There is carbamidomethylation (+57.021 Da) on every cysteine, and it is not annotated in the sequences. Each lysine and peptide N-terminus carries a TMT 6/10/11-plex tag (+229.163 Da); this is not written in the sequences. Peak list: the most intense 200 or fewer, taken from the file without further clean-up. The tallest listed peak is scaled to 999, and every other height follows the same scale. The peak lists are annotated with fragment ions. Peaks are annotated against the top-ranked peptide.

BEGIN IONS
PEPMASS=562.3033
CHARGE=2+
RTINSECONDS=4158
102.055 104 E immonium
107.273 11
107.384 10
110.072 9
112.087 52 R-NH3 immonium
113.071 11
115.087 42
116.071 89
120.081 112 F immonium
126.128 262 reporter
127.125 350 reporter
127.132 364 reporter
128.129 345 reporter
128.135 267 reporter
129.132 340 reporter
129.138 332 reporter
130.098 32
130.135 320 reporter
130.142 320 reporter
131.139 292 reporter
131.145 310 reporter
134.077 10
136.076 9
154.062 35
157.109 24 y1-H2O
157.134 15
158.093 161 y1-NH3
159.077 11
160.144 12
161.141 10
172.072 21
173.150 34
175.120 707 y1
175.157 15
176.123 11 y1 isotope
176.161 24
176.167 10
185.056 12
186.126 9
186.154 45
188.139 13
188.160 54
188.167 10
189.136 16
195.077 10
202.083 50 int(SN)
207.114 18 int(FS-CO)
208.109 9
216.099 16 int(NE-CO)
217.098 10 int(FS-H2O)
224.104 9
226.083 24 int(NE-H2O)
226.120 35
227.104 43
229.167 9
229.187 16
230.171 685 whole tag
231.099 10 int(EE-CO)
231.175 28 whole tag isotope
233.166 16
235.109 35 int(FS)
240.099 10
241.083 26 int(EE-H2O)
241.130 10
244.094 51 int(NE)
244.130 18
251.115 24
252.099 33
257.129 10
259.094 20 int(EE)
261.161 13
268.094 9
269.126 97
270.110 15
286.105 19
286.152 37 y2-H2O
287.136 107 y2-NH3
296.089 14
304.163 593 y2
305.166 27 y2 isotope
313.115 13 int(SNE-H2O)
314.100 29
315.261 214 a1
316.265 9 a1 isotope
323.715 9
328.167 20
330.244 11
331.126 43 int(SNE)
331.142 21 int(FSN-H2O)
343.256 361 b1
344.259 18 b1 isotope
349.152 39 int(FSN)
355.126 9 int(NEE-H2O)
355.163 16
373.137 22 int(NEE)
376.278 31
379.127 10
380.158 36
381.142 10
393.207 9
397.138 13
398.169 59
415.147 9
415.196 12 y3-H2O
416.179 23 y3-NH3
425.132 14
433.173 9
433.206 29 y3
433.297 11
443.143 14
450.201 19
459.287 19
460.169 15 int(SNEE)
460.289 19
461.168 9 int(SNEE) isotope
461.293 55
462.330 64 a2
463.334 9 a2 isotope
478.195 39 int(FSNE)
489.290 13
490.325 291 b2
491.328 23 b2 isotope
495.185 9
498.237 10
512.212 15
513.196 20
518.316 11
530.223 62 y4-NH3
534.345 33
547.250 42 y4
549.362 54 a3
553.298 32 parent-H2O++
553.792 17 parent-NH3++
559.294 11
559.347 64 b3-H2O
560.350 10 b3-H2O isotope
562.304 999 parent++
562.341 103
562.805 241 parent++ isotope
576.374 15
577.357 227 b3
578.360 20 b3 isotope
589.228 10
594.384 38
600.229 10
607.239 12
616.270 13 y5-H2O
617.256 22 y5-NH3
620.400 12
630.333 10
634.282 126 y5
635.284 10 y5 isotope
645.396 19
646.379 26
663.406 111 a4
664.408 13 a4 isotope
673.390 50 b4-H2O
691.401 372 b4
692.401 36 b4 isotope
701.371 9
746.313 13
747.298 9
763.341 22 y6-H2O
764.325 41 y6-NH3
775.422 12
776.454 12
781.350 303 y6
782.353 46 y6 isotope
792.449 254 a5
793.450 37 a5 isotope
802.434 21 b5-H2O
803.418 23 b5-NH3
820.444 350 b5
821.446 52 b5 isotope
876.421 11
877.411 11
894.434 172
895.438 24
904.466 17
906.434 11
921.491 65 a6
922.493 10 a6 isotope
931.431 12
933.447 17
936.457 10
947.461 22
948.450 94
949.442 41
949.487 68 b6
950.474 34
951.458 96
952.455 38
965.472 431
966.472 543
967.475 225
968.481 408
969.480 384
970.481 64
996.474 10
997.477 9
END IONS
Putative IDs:
  LFSNEER (confidence 99%)
Calculated mass: 1122.5872 Da
Error: +4.3 ppm
Matched intensity: 72%
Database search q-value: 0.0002
Residues the ladder does not order: none

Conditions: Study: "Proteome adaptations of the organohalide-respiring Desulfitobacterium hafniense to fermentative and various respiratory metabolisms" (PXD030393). The biological material was derived from Desulfitobacterium hafniense DCB-2. Digestion was done with trypsin. Spectra were recorded on Orbitrap Fusion Lumos using HCD fragmentation.